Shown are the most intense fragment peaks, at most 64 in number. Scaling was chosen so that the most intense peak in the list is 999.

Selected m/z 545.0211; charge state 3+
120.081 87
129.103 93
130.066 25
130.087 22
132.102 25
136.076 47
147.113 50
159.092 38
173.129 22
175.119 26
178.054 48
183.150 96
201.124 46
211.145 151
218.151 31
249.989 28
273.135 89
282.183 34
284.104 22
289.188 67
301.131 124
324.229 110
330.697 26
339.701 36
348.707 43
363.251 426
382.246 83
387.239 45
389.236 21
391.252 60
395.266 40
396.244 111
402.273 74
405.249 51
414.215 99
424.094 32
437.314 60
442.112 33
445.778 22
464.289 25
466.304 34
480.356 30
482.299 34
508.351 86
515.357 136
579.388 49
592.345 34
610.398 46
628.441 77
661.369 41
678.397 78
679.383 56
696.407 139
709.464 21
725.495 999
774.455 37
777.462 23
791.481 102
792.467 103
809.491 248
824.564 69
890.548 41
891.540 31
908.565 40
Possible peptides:
  QAKPLASLVPLILAAK (secure)
Calculated mass: 1632.0338 Da; Mass error: +4.7 ppm; Explained intensity: 75%; Cleavages seen: 9 of 15; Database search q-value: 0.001
Ions assigned: 129.103: y1-H2O, 130.087: y1-NH3, 147.113: y1, 183.150: int(PL-CO), 201.124: y2-NH3, 211.145: int(PL), 218.151: y2, 282.183: int(PLA), 289.188: y3, 324.229: int(PLI), 339.701: b7-H2O²⁺, 348.707: b7²⁺, 363.251: y7²⁺, 396.244: b8-H2O²⁺, 402.273: y4, 405.249: b8²⁺, 437.314: int(PLIL), 445.778: b9-H2O²⁺, 482.299: int(PLASL), 508.351: int(PLILA), 515.357: y5, 579.388: int(PLILAA), 592.345: b6-NH3, 628.441: y6, 678.397: b7-H2O, 679.383: b7-NH3, 696.407: b7, 725.495: y7, 791.481: b8-H2O, 792.467: b8-NH3, 809.491: b8, 824.564: y8, 890.548: b9-H2O, 891.540: b9-NH3, 908.565: b9

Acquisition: Recorded for this sample: organism: Montipora capitata; material: skeletal matrix; treatment: non-bleached. The digesting enzyme was trypsin. Fragmentation by HCD; spectra measured on Q Exactive.